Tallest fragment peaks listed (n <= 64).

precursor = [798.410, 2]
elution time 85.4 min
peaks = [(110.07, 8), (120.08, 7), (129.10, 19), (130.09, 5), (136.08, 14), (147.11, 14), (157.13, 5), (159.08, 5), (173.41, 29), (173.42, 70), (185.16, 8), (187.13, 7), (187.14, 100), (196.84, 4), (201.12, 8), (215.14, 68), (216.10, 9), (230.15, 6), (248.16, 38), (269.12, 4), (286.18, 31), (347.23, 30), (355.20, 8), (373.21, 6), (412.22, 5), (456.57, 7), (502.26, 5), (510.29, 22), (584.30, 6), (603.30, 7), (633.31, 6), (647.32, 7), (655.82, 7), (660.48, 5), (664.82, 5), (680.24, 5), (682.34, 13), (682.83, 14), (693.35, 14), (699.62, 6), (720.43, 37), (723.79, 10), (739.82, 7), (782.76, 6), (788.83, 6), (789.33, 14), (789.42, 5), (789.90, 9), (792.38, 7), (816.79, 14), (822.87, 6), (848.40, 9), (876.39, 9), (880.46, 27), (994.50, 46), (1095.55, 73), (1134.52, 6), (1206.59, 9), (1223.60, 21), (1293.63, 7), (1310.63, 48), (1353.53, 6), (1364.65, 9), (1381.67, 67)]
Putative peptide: TIASQTNC[+57.0215]PLYVTK
Certainty: confident
Mods: carbamidomethylation on C8
Elemental formula: C69H114N18O23S
Explained intensity: 71%
Backbone bonds with an ion: 11 of 13
Source protein: Dihydropyrimidinase-related protein 3 (DPYSL3, Q14195)
Location: 241-254
Protein's organism: Homo sapiens
Matched peaks:
y1	147.11
y2	248.16
y3	347.23
y4	510.29
y6	720.43
y7	880.46
y8	994.50
y9	1095.55
y10	1223.60
y11	1310.63
y11 2+	655.82
y12	1381.67
b2	215.14
b3	286.18
b4	373.21
b8	876.39
y1-H2O	129.10
y1-NH3	130.09
y2-H2O	230.15
y10-NH3	1206.59
y10-H2O 2+	603.30
y12-NH3	1364.65
y12-H2O 2+	682.34
y12-NH3 2+	682.83
b4-H2O	355.20
b6-H2O	584.30
a2	187.14
AS internal	159.08
VT internal	201.12
SQ internal	216.10
imm Y	136.08

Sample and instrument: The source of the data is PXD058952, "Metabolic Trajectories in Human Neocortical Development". In terms of species, the sample is from Homo sapiens. Enzyme: trypsin. Fragmentation by HCD; spectra measured on Orbitrap Fusion.